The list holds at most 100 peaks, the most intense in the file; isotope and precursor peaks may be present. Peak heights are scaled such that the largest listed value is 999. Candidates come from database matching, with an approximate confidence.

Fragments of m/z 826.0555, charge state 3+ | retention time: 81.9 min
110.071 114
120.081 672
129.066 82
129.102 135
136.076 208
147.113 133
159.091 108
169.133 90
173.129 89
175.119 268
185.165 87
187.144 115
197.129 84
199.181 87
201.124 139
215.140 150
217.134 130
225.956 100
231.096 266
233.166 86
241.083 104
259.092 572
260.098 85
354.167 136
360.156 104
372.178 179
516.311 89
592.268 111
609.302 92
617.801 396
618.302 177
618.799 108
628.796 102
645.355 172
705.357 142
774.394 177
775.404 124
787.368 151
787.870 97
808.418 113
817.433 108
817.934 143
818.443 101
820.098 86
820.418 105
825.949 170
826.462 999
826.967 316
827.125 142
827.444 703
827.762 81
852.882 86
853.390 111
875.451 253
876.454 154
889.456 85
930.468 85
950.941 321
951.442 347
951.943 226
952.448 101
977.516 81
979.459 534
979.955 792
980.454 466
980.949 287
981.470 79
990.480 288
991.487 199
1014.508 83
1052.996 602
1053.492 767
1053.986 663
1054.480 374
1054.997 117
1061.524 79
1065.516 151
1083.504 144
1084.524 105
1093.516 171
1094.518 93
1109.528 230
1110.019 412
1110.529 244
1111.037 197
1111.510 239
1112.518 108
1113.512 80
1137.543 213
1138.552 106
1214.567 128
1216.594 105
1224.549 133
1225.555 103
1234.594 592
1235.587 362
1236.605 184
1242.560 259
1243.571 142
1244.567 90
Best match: no peptide assigned
Precursor neutral mass: 2475.145 Da

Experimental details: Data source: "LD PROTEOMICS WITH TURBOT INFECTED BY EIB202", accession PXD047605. The sample derives from Scophthalmus maximus. Experimental condition: material: liver lipid droplets; time: 48 hours post-injection; treatment: PBS injection (control). The proteins had been digested by trypsin. Mass spectrometer Q Exactive HF, fragmentation HCD.